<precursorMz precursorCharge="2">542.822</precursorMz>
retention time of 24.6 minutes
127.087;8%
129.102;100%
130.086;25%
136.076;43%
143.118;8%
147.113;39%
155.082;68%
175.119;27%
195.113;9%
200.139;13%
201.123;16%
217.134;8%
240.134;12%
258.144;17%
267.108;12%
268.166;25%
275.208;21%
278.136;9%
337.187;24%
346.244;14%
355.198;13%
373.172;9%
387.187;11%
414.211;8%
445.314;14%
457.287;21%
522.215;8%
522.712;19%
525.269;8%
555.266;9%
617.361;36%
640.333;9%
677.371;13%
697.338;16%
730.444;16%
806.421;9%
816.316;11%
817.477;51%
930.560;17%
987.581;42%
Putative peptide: PGLSIGDVAKK
How sure: 0.70
Next best: PGISIGDVAKK - 0.30
Neutral mass: 1083.629 Da
Peak labels (first sequence): 129.102 y1-H2O, 155.082 b2, 817.477 y8, 987.581 y10, 147.113 y1, 617.361 y6, 268.166 b3, 130.086 y1-NH3, 337.187 b4-H2O, 275.208 y2, 258.144 int(GLS), 930.560 y9, 730.444 y7, 201.123 int(LS), 346.244 y3, 445.314 y4, 200.139 int(AK), 355.198 b4, 240.134 int(GLS-H2O), 373.172 int(SIGD), 640.333 b7, 127.087 a2

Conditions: The sample material stems from Homo sapiens. Conditions of this sample: clinical group: histologically normal; time: fetal; material: heart; extract: basic reversed-phase peptide fractionation; method: basic reversed-phase fractionation, LTQ Orbitrap Elite; fraction: 01. Fragmented using HCD.